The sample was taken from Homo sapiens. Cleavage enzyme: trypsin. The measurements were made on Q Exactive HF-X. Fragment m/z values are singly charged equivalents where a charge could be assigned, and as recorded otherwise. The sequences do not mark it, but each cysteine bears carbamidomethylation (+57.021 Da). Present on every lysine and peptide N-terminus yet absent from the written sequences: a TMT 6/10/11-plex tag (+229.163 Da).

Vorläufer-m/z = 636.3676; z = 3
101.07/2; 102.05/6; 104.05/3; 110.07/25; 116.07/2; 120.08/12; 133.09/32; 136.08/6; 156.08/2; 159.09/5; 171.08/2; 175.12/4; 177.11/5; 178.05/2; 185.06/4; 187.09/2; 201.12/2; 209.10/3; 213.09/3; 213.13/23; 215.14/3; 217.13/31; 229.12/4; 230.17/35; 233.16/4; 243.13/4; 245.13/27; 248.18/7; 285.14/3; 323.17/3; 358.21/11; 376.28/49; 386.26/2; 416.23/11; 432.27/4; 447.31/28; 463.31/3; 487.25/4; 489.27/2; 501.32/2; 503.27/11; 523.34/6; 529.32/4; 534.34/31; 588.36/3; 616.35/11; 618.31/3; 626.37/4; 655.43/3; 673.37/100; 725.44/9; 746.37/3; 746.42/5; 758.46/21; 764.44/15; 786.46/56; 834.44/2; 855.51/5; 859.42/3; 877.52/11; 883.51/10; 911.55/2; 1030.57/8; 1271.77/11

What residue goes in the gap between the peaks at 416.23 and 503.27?
The match is serine (S): gap 87.04, residue mass 87.03.

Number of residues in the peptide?
A total of 14 residues.

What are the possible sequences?
1. ADSLGIPFLETSAK - almost certain, 99%

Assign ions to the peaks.
376.28,y1
447.31,y2
534.34,y3
764.44,y5
877.52,y6
416.23,b2
503.27,b3
616.35,b4
673.37,b5
786.46,b6
883.51,b7
1030.57,b8
588.36,a4
758.46,a6
855.51,a7
201.12,int(SL)
215.14,int(LE-CO)
217.13,int(PF-CO)
243.13,int(LE)
245.13,int(PF)
358.21,int(IPF)
487.25,int(PFLE)
102.05,immonium E
120.08,immonium F
230.17,intact tag

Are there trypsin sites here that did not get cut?
It has none.

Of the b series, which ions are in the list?
b2, b3, b4, b5, b6, b7 and b8.

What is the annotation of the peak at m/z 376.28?
You are looking at y1 at m/z 376.28, which corresponds to the last residue (K), charge 1+.

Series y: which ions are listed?
y1, y2, y3, y5 and y6.